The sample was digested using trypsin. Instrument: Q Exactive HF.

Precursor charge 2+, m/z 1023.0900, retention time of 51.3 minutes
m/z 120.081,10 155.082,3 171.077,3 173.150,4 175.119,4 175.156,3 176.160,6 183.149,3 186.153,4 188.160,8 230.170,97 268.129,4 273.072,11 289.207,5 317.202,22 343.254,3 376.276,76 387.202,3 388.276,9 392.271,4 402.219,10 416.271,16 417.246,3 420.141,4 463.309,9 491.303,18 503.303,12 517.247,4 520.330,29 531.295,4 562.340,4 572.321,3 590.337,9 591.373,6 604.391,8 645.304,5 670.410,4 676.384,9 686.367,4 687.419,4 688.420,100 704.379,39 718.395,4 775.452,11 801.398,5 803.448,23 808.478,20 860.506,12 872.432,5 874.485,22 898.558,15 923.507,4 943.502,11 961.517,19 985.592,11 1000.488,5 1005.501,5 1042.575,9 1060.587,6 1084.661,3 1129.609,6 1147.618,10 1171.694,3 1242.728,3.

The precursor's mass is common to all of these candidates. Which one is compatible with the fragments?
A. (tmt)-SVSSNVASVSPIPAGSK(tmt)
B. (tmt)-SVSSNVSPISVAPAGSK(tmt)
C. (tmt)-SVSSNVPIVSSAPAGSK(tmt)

Pick A, (tmt)-SVSSNVASVSPIPAGSK(tmt).

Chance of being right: 0.99
Peak identities: tag ion 230.170 | a1 289.207 | b1 317.202 | y1 376.276 | a2 388.276 | b2 416.271 | y2 463.309 | b3 503.303 | y3 520.330 | a4 562.340 | b4-18 572.321 | b4 590.337 | y4 591.373 | y5-18 670.410 | a5 676.384 | b5-18 686.367 | y5 688.420 | b5 704.379 | a6 775.452 | b6 803.448 | b7 874.485 | y7 898.558 | b8-18 943.502 | b8 961.517 | y8 985.592 | b9-18 1042.575 | b9 1060.587 | y9 1084.661 | b10-18 1129.609 | b10 1147.618 | y10 1171.694 | y11 1242.728